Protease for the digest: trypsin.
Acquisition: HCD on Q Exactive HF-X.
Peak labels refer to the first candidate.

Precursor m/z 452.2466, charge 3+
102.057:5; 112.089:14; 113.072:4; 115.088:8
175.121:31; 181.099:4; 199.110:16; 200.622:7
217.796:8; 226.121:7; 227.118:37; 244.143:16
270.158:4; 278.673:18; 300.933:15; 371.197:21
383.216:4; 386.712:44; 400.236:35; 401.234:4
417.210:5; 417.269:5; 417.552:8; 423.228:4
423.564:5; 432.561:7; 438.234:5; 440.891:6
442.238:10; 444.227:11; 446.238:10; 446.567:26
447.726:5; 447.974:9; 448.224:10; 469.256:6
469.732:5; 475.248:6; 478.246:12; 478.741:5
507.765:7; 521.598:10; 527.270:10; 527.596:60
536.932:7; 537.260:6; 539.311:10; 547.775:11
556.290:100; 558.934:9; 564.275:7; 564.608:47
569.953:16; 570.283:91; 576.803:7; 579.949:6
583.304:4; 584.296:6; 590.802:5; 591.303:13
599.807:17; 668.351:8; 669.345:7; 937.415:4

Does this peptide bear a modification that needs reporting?
No, there is none to report.

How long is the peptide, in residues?
Peptide length = 11 residues.

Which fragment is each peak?
* 175.121 = y1
* 400.236 = y3
* 200.622 = y3 2+
* 278.673 = y4 2+
* 386.712 = y6 2+
* 507.765 = y8 2+
* 556.290 = y9 2+
* 371.197 = y9 3+
* 423.228 = y10 3+
* 244.143 = b2
* 469.256 = b4
* 583.304 = b5
* 478.246 = b8 2+
* 590.802 = b10 2+
* 539.311 = y4-NH3
* 270.158 = y4-NH3 2+
* 668.351 = y5-NH3
* 547.775 = y9-NH3 2+
* 227.118 = b2-NH3
* 469.732 = b8-NH3 2+
* 446.238 = p-H2O 3+
* 446.567 = p-NH3 3+
* 226.121 = internal-PQ
* 102.057 = immonium E
* 112.089 = immonium R-NH3
* 423.564 = y10 3+ M+1

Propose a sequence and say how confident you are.
1. SRPQNSERPQR | good, 90%